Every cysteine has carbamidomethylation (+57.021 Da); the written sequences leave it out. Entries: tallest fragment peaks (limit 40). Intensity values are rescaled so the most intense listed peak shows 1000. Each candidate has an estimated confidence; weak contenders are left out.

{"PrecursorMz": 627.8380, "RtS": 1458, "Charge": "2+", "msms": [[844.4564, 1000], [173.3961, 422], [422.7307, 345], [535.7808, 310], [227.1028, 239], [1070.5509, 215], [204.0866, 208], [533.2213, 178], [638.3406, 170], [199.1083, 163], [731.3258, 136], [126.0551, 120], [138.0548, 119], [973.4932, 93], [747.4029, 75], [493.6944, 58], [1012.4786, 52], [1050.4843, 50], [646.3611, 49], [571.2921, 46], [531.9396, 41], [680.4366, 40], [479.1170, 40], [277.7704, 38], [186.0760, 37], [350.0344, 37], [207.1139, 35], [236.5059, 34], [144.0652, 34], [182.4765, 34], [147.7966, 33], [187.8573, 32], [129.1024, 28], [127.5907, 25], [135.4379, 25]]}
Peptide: IAPEPTTEQLR
Confidence in the match: 0.99
PTMs: none
Calculated monoisotopic mass: 1253.6616 Da
Error: -0.1 ppm
From protein: Probable cytosol aminopeptidase (pepA, A0A0D8FY16)
Location: 46-56
Annotated peaks: PT internal = 199.11; PE internal = 227.10; y7++ = 422.73; y9++ = 535.78; y10++ = 571.29; y5 = 646.36; y6 = 747.40; y7 = 844.46; y8 = 973.49; y9 = 1070.55

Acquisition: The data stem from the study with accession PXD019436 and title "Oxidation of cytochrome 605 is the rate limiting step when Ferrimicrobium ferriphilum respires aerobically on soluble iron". organism=Ferrimicrobium acidiphilum DSM 19497. Conditions of this sample: run type: fraction series; strain: DSM 19497; material: cells; fraction: basic reverse phase fraction 04. The peptides result from digestion with trypsin. Run on Orbitrap Fusion, fragmented with HCD.